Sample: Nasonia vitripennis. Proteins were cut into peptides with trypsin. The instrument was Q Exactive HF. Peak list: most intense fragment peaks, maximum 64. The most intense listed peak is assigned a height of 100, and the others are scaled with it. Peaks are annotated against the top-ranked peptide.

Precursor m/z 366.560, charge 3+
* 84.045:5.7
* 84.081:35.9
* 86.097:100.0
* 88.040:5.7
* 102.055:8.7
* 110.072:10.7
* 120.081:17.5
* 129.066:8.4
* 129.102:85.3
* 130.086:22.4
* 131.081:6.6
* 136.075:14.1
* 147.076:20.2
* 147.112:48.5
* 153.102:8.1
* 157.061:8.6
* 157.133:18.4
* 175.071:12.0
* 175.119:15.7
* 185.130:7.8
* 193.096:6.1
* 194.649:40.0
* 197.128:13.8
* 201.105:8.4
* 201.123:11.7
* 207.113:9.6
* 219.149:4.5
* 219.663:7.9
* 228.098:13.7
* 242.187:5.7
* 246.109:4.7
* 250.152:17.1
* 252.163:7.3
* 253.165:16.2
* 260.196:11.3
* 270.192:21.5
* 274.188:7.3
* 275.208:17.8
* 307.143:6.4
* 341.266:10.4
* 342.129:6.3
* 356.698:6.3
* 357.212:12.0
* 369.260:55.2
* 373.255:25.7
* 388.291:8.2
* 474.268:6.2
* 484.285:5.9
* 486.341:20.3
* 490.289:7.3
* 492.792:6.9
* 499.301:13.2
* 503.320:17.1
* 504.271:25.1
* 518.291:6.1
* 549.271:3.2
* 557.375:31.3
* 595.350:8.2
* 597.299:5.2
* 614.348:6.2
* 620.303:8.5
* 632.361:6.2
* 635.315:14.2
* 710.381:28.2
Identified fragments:
84.045	Imm-E-H2O
84.081	Imm-K-NH3
86.097	Imm-L/I
88.040	Imm-D
102.055	Imm-E
129.102	y1-H2O
130.086	y1-NH3
147.112	y1
194.649	y3^2+
197.128	int VP
242.187	int IK
252.163	y4^2+
253.165	b2-NH3
270.192	b2
275.208	y2
341.266	a3
342.129	int PED
356.698	y6-NH3^2+
357.212	int DIK
369.260	b3
388.291	y3
484.285	y8-NH3^2+
492.792	y8^2+
503.320	y4
595.350	b5
614.348	y5-H2O
632.361	y5
710.381	b6
Candidates, best first:
1) IRVPEDIKK (secure, 99%)
Elemental formula: C49H88N14O14
Monoisotopic mass: 1096.6604 Da
Explained intensity: 59%
Protein match: Fatty acid synthase (100121447, A0A7M7GC03)